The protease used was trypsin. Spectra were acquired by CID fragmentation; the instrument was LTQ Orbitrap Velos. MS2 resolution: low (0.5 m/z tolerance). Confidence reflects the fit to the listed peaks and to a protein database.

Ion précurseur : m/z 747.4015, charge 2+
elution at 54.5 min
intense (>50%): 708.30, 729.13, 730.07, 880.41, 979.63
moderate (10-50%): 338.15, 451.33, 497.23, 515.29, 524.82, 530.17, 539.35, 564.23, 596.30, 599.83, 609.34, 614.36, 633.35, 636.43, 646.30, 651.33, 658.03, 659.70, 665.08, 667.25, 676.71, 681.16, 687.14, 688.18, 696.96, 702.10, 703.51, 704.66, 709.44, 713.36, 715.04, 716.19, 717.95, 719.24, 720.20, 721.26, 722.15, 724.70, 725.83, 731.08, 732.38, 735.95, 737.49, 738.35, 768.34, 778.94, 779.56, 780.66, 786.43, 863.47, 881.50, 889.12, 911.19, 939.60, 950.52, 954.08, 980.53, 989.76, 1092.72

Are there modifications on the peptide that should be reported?
No modification to report.

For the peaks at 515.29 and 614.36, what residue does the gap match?
Peak-to-peak difference 99.07; matches valine (V), residue mass 99.07.

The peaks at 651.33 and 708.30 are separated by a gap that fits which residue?
Difference 56.97, in line with glycine (G) (residue mass 57.02).

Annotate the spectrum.
ion	m/z
y2 +YR	338.15
y3 +I	451.33
y4 +I	564.23
y5 +S	651.33
y6 +G	708.30
y7 +A	779.56
y8 +T	880.41
y9 +V	979.63
y10 +I	1092.72
b6	515.29
b7 +V	614.36
b9 +TA	786.43
y5-H2O	633.35
y8-NH3	863.47
b6-H2O	497.23
b7-H2O	596.30
b9-H2O	768.34
y6 M+1	709.44
y7 M+1	780.66
y8 M+1	881.50
y9 M+1	980.53

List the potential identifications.
AADGSIVTAGSIIYR - 99%

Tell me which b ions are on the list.
b6, b7 and b9.

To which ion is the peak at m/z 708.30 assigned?
The peak at m/z 708.30 is assigned to y6, which represents the last 6 residues (GSIIYR), charge 1+.

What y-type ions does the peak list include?
y2, y3, y4, y5, y6, y7, y8, y9 and y10.